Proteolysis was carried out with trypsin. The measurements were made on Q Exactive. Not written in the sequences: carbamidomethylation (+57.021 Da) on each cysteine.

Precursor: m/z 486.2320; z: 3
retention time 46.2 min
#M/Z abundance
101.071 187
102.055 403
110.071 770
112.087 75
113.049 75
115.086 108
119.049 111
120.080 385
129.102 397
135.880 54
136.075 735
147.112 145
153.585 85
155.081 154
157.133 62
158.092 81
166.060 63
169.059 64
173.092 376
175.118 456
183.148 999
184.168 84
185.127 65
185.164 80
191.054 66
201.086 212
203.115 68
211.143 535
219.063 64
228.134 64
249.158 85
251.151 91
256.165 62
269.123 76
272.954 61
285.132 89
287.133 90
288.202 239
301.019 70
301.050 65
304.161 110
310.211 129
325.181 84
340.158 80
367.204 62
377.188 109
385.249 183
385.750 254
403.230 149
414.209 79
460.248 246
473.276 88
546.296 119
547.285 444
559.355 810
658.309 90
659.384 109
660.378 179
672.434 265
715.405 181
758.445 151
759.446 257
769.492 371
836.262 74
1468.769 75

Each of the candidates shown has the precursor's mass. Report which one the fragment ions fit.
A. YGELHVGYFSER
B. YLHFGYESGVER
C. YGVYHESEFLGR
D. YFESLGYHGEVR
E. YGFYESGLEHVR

Best fit: B
Matched b and y fragment ions: 2 for A, 6 for B, 1 for C, 3 for D and 1 for E.

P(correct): 99%
Fragment matches: imm. H 110.071, imm. Y 136.075, y1 175.118, y5 547.285, imm. E 102.055, imm. F 120.080, y4 460.248, y3 403.230, y2 304.161, y6-H2O 658.309, y2-NH3 287.133, a2 249.158, y1-NH3 158.092, b3 414.209, imm. R-NH3 112.087